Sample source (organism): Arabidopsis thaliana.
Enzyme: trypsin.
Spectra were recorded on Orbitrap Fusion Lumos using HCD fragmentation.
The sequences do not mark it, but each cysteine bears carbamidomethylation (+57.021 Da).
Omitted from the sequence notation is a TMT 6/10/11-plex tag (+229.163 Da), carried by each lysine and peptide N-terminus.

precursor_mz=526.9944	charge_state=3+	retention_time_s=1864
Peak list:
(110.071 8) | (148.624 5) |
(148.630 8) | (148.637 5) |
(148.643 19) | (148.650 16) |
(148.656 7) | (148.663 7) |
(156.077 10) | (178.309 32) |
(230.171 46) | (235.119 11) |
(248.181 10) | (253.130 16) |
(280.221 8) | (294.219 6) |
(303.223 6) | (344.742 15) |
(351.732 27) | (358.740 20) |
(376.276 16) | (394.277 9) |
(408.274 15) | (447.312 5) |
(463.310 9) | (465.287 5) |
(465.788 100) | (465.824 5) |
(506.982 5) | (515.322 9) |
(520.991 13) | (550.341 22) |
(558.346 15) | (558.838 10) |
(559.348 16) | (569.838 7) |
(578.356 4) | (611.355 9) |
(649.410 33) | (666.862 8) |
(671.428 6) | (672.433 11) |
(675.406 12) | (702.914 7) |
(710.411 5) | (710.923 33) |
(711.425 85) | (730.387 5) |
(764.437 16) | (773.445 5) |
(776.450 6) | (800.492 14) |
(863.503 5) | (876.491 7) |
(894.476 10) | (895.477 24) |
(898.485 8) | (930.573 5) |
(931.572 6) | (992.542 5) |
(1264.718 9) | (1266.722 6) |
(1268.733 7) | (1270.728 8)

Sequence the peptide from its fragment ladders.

Since the precursor at m/z 526.9944 has charge 3+, its neutral mass is 1577.961 Da.

y ladder as read from the C-terminus, with water plus a proton (19.018) as the base:
y1 376.276: +357.258 = K(+229.16)
y2 463.310: +87.034 = S
y3 550.341: +87.031 = S
y4 649.410: +99.069 = V
y5 764.437: +115.027 = D
y6 863.503: +99.066 = V
y7 992.542: +129.039 = E
Difference between MH+ and the last y ion: 586.43 = K(+229.16) with the terminal +229.16

We match the spectrum to KEVDVSSK, calculated mass 1577.960 Da.

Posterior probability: 99%
Ions assigned:
  376.276 y1 +K
  463.310 y2 +S
  550.341 y3 +S
  649.410 y4 +V
  764.437 y5 +D
  863.503 y6 +V
  992.542 y7 +E
  294.219 b1²⁺ +K
  358.740 b2²⁺ +E
  408.274 b3²⁺ +V
  930.573 b4 +D
  465.788 b4²⁺
  515.322 b5²⁺ +V
  558.838 b6²⁺ +S
  520.991 precursor-H2O³⁺
  230.171 cleaved tag